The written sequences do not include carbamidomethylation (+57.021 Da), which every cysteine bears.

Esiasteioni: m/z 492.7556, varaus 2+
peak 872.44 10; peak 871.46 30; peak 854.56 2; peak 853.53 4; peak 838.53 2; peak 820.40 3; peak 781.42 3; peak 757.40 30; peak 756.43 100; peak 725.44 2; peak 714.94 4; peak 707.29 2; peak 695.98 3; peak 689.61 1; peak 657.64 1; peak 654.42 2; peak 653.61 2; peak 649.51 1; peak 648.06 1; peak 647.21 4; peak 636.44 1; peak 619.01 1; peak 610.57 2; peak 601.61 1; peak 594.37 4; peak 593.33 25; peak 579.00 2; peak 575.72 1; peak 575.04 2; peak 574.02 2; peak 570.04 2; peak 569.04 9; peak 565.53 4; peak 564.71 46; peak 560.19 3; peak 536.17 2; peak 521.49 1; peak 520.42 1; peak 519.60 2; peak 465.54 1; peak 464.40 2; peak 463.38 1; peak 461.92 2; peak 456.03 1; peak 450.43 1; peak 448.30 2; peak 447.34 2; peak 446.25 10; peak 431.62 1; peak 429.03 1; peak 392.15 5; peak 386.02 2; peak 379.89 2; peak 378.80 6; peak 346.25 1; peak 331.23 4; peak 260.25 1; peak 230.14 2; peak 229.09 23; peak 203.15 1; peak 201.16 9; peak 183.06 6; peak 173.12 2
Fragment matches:
y3	331.23
y4	446.25
y5	593.33
y6	756.43
y6^2	378.80
y7	871.46
b2	229.09
b3	392.15
y7-H2O	853.53
b7-H2O	820.40
a2	201.16
y4 isotope	447.34
y5 isotope	594.37
y6 isotope	757.40
y7-H2O isotope	854.56
y7 isotope	872.44
Call: IDYFDAIK
P(correct): 99%
Calculated monoisotopic mass: 983.4964 Da
Mass error: +0.3 ppm
Intensity explained: 66%
Cleavages seen: 5 of 7
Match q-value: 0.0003
Protein: DNA 3'-5' helicase (pcrA, Q600N7)
Protein positions: 537-544
Protein's organism: Mesomycoplasma hyopneumoniae
Precursor neutral mass: 983.497 Da

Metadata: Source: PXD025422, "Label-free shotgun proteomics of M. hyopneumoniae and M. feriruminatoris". The study covers Mesomycoplasma hyopneumoniae 232 and Mycoplasma feriruminatoris. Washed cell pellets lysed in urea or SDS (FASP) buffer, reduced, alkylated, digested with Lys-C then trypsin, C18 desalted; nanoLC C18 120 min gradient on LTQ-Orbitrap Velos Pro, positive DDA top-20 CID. Sample conditions: strain: 232; material: cells; medium: Hayflick medium without glucose with 0.5% sodium pyruvate; time: 48 h growth. The sample was digested using trypsin. The peptide ions were fragmented by CID; the mass spectrometer was LTQ Orbitrap Velos. Fragments were measured at unit resolution, so match them within 0.5 m/z.